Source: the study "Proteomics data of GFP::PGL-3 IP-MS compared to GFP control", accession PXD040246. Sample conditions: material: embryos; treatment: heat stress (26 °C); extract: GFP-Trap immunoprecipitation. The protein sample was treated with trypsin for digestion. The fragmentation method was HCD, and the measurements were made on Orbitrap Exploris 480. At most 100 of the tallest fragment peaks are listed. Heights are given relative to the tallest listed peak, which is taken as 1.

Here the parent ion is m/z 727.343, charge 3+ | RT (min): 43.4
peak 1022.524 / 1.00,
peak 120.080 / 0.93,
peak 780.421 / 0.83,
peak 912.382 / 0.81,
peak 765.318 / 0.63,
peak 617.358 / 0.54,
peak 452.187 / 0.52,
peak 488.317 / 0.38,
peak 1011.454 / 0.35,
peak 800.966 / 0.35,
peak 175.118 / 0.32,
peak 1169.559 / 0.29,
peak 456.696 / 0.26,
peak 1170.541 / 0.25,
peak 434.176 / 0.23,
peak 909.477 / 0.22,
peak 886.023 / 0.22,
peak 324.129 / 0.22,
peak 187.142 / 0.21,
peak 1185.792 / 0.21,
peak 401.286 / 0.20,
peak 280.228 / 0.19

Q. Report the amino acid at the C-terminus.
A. It is arginine (R).

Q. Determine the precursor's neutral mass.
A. 2179.007 Da = 3 × (m/z − 1.00728).

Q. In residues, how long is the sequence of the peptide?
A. It has 19 residues.

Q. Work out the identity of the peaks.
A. 175.118 = y1; 401.286 = y3; 488.317 = y4; 617.358 = y5; 780.421 = y6; 1022.524 = y8; 1169.559 = y9; 324.129 = b3; 452.187 = b5; 765.318 = b8; 912.382 = b9; 456.696 = b9++; 1011.454 = b10; 434.176 = b5-H2O; 120.080 = imm. F

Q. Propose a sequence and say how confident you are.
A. EGHGAPSEFVM[Oxidation]NQYESLIR
Reliability: 0.99

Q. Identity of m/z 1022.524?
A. Identity of m/z 1022.524: y8 - the last 8 residues (NQYESLIR), charge 1+.

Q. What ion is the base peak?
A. The ion at m/z 1022.524 is y8, corresponding to the last 8 residues (NQYESLIR), charge 1+.

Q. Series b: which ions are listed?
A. b3, b5, b8, b9 and b10.

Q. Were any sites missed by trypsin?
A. None were missed.